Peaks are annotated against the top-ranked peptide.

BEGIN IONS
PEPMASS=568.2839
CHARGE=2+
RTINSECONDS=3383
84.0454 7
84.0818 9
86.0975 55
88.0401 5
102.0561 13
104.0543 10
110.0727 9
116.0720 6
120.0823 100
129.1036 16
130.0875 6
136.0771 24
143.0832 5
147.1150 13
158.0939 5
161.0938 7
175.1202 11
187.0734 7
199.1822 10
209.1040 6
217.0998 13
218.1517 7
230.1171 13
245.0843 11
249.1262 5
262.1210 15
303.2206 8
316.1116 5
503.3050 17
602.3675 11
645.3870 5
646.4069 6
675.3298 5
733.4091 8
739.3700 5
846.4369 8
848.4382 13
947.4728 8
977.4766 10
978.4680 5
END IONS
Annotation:
147.1150 → y1 +K
947.4728 → y8
129.1036 → y1-18
130.0875 → y1-17
161.0938 → a2
84.0818 → imm K-17
120.0823 → imm F
Peptide: STTGFNFSFK, probability 0.50

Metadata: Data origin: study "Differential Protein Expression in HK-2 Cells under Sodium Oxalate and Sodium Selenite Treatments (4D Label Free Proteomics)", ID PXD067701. This one is from Homo sapiens. Proteins were cut into peptides with trypsin. Setup: Q Exactive, HCD.